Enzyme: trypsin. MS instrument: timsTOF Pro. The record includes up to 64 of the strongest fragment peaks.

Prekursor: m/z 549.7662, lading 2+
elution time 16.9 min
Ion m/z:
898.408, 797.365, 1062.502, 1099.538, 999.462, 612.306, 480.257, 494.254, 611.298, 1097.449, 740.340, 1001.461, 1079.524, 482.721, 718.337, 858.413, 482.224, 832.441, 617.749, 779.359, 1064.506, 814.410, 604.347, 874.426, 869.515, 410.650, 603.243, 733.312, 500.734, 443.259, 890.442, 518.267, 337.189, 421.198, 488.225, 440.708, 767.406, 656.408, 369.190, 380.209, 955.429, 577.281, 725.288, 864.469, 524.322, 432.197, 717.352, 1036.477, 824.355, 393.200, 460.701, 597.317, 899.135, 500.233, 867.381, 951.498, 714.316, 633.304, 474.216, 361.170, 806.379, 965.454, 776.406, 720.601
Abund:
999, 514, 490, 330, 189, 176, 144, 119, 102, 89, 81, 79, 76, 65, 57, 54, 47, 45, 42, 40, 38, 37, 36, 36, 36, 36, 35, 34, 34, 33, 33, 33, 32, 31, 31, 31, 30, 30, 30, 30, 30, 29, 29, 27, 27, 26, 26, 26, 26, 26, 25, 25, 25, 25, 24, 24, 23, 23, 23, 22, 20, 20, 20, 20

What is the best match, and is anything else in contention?
VTTGEMTFGR (firm)

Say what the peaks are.
y8-H2O^2 440.708
y4 480.257
y9^2 500.233
y5 611.298
y6 740.340
y7-H2O 779.359
y7 797.365
y8 898.408
y9 999.462

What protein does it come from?
ABC transporter domain-containing protein (L914_07074, W2NL29), residues 833 to 842 (other genes whose proteins hold it: 10).

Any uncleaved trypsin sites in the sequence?
Zero missed sites.

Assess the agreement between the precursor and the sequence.
We calculate m/z 549.7660, so the error is +0.3 ppm.